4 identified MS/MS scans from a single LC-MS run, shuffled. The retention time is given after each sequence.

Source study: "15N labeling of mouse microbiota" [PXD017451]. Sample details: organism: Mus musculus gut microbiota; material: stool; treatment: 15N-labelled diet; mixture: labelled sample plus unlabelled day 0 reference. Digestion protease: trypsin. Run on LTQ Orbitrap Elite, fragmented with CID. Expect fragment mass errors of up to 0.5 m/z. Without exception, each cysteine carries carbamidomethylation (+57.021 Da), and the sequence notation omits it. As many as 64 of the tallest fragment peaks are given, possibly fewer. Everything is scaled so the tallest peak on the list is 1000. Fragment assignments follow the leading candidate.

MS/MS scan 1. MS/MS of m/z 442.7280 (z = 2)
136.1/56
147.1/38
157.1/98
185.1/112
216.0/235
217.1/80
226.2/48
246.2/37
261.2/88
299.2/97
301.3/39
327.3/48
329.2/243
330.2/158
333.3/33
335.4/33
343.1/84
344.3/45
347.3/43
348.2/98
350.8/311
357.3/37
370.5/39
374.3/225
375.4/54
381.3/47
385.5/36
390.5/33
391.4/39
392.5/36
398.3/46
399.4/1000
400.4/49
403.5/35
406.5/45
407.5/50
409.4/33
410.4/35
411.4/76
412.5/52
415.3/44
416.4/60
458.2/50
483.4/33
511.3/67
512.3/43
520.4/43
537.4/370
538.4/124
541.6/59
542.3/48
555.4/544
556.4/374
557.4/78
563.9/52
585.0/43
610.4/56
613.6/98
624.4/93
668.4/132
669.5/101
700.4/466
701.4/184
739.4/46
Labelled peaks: 147.1 (y1), 261.2 (y2), 374.3 (y3), 537.4 (y4), 700.4 (y5), 350.8 (y5²⁺), 399.4 (y6²⁺), 185.1 (b2), 348.2 (b3), 511.3 (b4), 624.4 (b5), 357.3 (y3-NH3), 157.1 (a2), 136.1 (Imm-Y), 375.4 (y3 isotope), 538.4 (y4 isotope), 701.4 (y5 isotope)
Candidates:
* SPYYINK: near certain, 99%
Recorded at 15.6 min

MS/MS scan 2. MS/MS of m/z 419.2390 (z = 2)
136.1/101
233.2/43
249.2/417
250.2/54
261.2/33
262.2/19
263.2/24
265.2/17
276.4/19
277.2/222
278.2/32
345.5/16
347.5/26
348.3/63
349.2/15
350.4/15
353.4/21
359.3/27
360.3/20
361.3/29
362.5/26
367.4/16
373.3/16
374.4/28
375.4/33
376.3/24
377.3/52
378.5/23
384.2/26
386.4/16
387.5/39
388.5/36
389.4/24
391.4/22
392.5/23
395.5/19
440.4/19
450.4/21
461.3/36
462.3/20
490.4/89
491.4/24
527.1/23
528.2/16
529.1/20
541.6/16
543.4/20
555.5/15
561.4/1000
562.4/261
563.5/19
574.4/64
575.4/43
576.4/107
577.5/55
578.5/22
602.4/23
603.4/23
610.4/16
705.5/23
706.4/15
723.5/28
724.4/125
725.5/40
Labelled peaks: 377.3 (y3), 490.4 (y4), 561.4 (y5), 724.4 (y6), 277.2 (b2), 348.3 (b3), 461.3 (b4), 359.3 (y3-H2O), 249.2 (a2), 136.1 (Imm-Y), 491.4 (y4 isotope), 725.5 (y6 isotope)
Candidates:
* LYALTEK: near certain, 99%
Recorded at 23.2 min

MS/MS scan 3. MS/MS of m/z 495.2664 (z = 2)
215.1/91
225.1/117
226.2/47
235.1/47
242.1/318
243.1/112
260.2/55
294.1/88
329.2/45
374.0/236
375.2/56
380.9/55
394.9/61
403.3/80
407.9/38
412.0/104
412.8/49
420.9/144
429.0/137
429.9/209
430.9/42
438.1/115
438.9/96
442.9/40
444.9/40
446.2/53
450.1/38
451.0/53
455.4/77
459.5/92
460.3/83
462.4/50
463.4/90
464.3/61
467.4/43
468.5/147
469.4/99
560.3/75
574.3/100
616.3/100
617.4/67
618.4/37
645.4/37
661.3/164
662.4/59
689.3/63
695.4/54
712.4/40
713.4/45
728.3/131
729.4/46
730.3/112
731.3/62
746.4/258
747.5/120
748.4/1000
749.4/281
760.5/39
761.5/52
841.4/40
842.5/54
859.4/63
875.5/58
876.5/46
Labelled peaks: 260.2 (y2), 560.3 (y5), 661.3 (y6), 748.4 (y7), 242.1 (b2), 329.2 (b3), 616.3 (b6), 730.3 (b7), 859.4 (y8-NH3), 225.1 (b2-NH3), 712.4 (b7-H2O), 713.4 (b7-NH3), 841.4 (b8-NH3), 429.9 (b8²⁺ or y8-H2O²⁺), 662.4 (y6 isotope), 749.4 (y7 isotope)
Candidates:
* LQSTADNKL: near certain, 99%
Recorded at 9.8 min

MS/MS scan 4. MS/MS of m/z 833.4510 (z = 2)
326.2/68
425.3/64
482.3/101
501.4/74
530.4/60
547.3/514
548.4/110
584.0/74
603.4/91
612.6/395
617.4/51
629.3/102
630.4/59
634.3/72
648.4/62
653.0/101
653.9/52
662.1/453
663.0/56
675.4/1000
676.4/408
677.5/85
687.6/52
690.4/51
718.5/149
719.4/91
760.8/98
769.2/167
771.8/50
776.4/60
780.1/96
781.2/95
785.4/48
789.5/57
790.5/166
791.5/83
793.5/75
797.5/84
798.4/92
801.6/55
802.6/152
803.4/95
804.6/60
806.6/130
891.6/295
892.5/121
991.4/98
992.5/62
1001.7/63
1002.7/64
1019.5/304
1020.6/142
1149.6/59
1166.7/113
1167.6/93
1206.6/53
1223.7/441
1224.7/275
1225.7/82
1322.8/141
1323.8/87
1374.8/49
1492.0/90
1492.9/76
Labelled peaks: 547.3 (y4), 675.4 (y5), 790.5 (y6), 891.6 (y7), 1019.5 (y8), 1166.7 (y9), 584.0 (y9²⁺), 1223.7 (y10), 612.6 (y10²⁺), 1322.8 (y11), 662.1 (y11²⁺), 718.5 (y12²⁺), 769.2 (y13²⁺), 991.4 (b9), 1492.0 (b13), 530.4 (y4-NH3), 1001.7 (y8-H2O), 1002.7 (y8-NH3), 501.4 (y8-H2O²⁺), 1149.6 (y9-NH3), 1206.6 (y10-NH3), 603.4 (y10-H2O²⁺), 653.0 (y11-H2O²⁺), 326.2 (b3-H2O), 425.3 (b4-H2O), 482.3 (b5-H2O), 629.3 (b6-H2O), 548.4 (y4 isotope), 676.4 (y5 isotope), 791.5 (y6 isotope), 892.5 (y7 isotope), 992.5 (b9 isotope), 1020.6 (y8 isotope), 1167.6 (y9 isotope), 1224.7 (y10 isotope), 1323.8 (y11 isotope), 1492.9 (b13 isotope)
Candidates:
* ETIVGFQTDKPFKR: near certain, 99%
Recorded at 40.1 min